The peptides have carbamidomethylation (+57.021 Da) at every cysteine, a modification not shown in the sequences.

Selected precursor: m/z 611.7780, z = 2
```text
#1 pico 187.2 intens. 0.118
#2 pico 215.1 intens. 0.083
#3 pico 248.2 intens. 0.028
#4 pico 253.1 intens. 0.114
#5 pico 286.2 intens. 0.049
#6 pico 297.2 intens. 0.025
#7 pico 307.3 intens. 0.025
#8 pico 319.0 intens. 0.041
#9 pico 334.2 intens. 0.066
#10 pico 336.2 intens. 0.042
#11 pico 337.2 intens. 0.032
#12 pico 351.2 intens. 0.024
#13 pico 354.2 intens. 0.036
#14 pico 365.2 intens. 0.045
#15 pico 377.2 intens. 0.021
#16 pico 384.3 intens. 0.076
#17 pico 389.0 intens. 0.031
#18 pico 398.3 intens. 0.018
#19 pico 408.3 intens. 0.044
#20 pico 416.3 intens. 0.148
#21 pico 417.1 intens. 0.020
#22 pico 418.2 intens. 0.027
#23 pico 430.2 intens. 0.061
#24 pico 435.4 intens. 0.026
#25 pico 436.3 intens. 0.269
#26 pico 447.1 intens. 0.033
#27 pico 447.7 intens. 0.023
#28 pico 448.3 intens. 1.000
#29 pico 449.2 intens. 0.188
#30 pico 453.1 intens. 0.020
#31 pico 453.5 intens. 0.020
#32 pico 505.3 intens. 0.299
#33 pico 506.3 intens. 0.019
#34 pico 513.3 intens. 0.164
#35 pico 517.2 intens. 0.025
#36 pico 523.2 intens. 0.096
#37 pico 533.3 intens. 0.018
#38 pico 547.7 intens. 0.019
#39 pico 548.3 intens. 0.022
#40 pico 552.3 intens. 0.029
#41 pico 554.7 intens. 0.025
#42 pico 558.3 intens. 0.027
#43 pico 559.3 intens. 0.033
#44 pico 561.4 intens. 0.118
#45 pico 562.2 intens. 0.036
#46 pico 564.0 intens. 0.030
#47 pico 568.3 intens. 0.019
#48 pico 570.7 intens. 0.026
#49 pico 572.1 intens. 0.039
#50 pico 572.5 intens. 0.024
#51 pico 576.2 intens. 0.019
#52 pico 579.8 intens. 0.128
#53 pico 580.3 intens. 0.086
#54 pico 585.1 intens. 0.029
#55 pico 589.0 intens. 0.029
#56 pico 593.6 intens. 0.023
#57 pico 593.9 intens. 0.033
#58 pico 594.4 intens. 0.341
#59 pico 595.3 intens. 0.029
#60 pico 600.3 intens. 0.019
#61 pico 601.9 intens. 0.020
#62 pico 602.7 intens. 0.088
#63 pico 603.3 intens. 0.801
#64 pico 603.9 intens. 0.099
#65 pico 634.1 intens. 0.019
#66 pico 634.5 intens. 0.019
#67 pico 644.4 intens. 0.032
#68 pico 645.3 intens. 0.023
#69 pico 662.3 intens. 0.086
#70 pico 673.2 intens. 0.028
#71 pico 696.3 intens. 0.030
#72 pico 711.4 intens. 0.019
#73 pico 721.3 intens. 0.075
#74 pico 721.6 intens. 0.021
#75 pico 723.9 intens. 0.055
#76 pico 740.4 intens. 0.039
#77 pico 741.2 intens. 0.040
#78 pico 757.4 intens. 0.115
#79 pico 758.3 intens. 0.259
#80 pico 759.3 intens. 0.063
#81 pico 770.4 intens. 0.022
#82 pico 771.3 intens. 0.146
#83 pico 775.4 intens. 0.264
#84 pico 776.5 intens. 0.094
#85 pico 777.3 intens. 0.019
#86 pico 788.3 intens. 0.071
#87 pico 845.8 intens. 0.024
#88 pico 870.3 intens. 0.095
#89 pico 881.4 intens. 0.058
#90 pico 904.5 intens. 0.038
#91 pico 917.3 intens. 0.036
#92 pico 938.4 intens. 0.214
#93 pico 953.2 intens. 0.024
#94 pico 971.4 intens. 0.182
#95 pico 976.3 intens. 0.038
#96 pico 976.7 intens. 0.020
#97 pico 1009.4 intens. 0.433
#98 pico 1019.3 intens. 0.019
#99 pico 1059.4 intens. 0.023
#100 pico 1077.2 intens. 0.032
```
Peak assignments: 351.2 y3; 448.3 y4; 561.4 y5; 776.5 y7; 904.5 y8; 447.1 b4; 662.3 b6; 775.4 b7; 334.2 y3-NH3; 757.4 b7-H2O; 1059.4 b10-NH3; 187.2 y2-NH3 or b2-H2O; 602.7 prec-H2O++; 449.2 y4 iso1; 562.2 y5 iso1
Call: M(ox)GNQNTLPM(ox)GK
Certainty: almost certain
Monoisotopic mass: 1221.5482 Da
Mass error: -5.5 ppm
Share of listed intensity explained: 27%
Bonds covered: 5 of 10
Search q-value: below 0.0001
Protein match: Uncharacterized protein (AB1Y20_015210, A0AB34JX60)
Location: 181-191
Observed mass: 1221.541 Da
Order not fixed by the main ion series: M1-N3, N5-T6, M9-K11

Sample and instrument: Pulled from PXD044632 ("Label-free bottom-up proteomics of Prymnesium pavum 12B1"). Source organism: Prymnesium parvum. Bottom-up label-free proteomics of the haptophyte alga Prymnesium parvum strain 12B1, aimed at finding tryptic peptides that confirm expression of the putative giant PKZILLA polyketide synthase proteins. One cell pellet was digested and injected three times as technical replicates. Recorded for this sample: strain: 12B1; material: lyophilized cell pellet; extract: tryptic peptides (urea/SDS lysate). Peptides were generated by digestion with trypsin. Measured on Orbitrap Fusion (CID). Low-resolution MS/MS; allow 0.5 m/z on fragment masses.